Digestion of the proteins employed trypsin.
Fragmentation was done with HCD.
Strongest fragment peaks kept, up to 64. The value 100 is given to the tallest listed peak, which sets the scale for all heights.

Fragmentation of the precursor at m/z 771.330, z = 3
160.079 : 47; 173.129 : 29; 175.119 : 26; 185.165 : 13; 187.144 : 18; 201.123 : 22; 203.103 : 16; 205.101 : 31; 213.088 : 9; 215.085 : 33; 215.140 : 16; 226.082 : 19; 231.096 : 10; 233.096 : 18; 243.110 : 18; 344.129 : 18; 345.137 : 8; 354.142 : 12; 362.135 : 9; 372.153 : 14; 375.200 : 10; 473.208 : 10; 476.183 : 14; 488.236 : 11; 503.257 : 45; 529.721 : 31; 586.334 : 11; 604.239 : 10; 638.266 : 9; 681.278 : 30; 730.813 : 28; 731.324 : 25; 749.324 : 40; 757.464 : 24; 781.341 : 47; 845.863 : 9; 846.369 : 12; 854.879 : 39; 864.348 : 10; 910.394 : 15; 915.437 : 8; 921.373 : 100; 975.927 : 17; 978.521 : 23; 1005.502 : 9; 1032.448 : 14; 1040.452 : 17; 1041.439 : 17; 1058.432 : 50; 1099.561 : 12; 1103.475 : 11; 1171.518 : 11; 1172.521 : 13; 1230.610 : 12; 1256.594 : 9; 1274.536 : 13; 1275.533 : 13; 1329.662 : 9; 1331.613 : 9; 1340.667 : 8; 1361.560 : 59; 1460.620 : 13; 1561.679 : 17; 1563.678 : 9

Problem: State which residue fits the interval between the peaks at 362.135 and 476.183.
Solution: A residue mass of 114.043, that of asparagine (N), matches the observed gap of 114.048.

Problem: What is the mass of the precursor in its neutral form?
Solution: Multiplying (m/z − 1.00728) by 3 gives a neutral mass of 2310.968 Da.

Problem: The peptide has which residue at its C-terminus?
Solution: Arginine (R)

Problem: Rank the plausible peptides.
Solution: MTENQFTVSCLHGDMDQAER [firm, 99%]

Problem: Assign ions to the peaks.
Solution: int TV-CO = 173.13, y1 = 175.12, int TV = 201.12, int TE-CO = 203.10, a2 = 205.10, int TE-H2O = 213.09, b2-H2O = 215.09, int TE = 231.10, b2 = 233.10, int NQ = 243.11, b3-H2O = 344.13, int ENQ-H2O = 354.14, b3 = 362.14, int ENQ = 372.15, y3 = 375.20, b4 = 476.18, y4 = 503.26, y9^2 = 529.72, b5 = 604.24, y12^2 = 681.28, y13^2 = 730.81, y6-H2O = 731.32, y6 = 749.32, y14^2 = 781.34, y15-H2O^2 = 845.86, y15-NH3^2 = 846.37, y15^2 = 854.88, y7 = 864.35, y16-NH3^2 = 910.39, y8 = 921.37, y17^2 = 975.93, y18^2 = 1040.45, y9 = 1058.43, y10 = 1171.52, y10 iso1 = 1172.52, y11 = 1274.54, y11 iso1 = 1275.53, y12 = 1361.56, y13 = 1460.62, y14 = 1561.68, b14 = 1563.68

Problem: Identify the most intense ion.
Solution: The signal at m/z 921.373 corresponds to y8, namely the last 8 residues (GDMDQAER), charge 1+.

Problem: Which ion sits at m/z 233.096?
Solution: The signal at m/z 233.096 corresponds to b2, namely the first 2 residues (MT), charge 1+.